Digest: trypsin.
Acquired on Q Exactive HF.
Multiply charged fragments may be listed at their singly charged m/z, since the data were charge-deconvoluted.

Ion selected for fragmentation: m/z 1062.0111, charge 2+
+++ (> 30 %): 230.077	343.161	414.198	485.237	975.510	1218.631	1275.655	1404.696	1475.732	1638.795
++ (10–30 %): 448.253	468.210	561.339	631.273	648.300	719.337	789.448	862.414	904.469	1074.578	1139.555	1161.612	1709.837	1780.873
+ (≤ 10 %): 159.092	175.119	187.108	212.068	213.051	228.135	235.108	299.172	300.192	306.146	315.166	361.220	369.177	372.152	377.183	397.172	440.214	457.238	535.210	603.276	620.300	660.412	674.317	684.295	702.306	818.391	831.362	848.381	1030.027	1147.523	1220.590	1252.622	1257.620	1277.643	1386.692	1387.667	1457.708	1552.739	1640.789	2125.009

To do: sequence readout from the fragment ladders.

Precursor (2+) at m/z 1062.0111: neutral mass 2122.008 Da.

y ions, from the C-terminus, starting at water plus a proton (19.018):
y1 175.119: +156.101 = R
y3 361.220: +186.101 = a gap that could be S + V
y4 448.253: +87.033 = S
y5 561.339: +113.086 = L/I
y6 660.412: +99.073 = V
y7 789.448: +129.036 = E
y8 904.469: +115.021 = D
y9 975.510: +71.041 = A
y10 1074.578: +99.068 = V
y11 1161.612: +87.034 = S
y12 1218.631: +57.019 = G
y13 1275.655: +57.024 = G
y14 1404.696: +129.041 = E
y15 1475.732: +71.036 = A
y16 1638.795: +163.063 = Y
y17 1709.837: +71.042 = A
y18 1780.873: +71.036 = A
Beyond the last y ion, up to the whole peptide (MH+): 342.14 = a gap (residues unknown)

b-ion ladder, read starting at the N-terminus, from a single proton (1.007):
b2 230.077: +229.070 = a gap that could be D + N
b3 343.161: +113.084 = L/I
b4 414.198: +71.037 = A
b5 485.237: +71.039 = A
b6 648.300: +163.063 = Y
b7 719.337: +71.037 = A
b8 848.381: +129.044 = E

From these steps alone: (229.070 Da)LAAYAEGGSVADEVLS(186.101 Da)R. Read L as L or I.

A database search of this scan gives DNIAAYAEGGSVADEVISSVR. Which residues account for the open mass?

- DN: calculated 229.070, observed 229.070
- SV: calculated 186.100, observed 186.101
Its calculated mass is 2122.018 Da, and the precursor gives 2122.008.

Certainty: near certain
Matched peaks:
y15	1475.732
y13	1275.655
y14	1404.696
y16	1638.795
y9	975.510
b3	343.161
b2	230.077
y12	1218.631
b5	485.237
b4	414.198
y4	448.253
y17	1709.837
y10	1074.578
y7	789.448
b5-NH3	468.210
y11	1161.612
y8	904.469
y18	1780.873
y5	561.339
b6	648.300
b6-NH3	631.273
b7	719.337
a5	457.238
y1	175.119
y14-H2O	1386.692
a3	315.166
y6	660.412
b4-NH3	397.172
internal AAY	306.146
b7-NH3	702.306
y3	361.220
b8	848.381
internal SV	187.108
internal NIA	299.172
a6	620.300
internal AY	235.108
y14-NH3	1387.667
internal NI	228.135
b8-NH3	831.362
internal AAYA	377.183
internal VIS	300.192
b2-H2O	212.068
b2-NH3	213.051